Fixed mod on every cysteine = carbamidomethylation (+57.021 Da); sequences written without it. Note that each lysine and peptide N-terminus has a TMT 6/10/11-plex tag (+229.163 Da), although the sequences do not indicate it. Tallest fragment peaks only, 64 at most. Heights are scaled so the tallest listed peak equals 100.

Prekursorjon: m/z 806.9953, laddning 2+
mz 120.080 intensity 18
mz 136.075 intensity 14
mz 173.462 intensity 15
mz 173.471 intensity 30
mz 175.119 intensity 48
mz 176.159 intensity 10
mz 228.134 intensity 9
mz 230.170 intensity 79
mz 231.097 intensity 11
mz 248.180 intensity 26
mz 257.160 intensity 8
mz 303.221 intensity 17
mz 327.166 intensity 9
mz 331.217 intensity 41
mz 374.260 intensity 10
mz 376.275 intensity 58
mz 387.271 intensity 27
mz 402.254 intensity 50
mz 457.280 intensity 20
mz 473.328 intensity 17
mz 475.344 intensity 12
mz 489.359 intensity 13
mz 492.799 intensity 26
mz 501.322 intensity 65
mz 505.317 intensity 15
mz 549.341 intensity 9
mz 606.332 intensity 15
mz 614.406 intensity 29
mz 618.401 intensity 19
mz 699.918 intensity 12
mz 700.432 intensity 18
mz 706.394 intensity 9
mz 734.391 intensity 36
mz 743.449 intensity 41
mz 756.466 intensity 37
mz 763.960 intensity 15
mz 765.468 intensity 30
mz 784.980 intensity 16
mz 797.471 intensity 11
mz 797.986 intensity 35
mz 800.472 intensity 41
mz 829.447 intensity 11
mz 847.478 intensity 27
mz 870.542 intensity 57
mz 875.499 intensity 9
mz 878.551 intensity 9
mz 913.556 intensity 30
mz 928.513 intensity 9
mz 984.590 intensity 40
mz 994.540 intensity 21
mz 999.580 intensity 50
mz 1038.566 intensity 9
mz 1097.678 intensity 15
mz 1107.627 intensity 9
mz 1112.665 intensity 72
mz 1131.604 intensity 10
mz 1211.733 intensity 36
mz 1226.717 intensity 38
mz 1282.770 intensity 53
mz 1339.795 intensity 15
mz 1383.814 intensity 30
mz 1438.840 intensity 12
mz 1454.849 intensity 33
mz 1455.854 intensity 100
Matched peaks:
- y1, 175.119
- intact tag, 230.170
- y2-NH3, 257.160
- a1, 303.221
- b1, 331.217
- a2, 374.260
- y3, 387.271
- b2, 402.254
- a3, 473.328
- b3, 501.322
- b4, 614.406
- y6, 700.432
- b5, 743.449
- p-H2O²⁺, 797.986
- b6, 800.472
- y8, 870.542
- b7, 913.556
- b8, 984.590
- y9, 999.580
- b9, 1097.678
- y10, 1112.665
- y11, 1211.733
- b10, 1226.717
- y12, 1282.770
- b11, 1339.795
Assignment: TAVIEGLALEIVR (almost certain)
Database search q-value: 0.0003 | Protein match: Putative heat shock protein (CTHT_0058070, G0SCQ6) | Observed mass: 1611.976 Da | Order not shown by the fragments: none

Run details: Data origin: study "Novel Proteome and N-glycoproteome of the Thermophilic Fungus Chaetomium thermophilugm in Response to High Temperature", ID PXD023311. The sample was prepared from Thermochaetoides thermophila. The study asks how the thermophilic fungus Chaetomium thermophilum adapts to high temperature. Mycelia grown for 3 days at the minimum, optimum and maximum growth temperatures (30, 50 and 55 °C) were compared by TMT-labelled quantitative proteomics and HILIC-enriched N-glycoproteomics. Experimental condition: strain: CGMCC 3.17990; material: mycelium; medium: CCM medium; time: 3 days growth; temperature: 30, 50 and 55 °C mixed in one TMT set; fraction: 12. Cleavage enzyme: trypsin. Fragment spectra were generated by HCD and measured on Q Exactive Plus.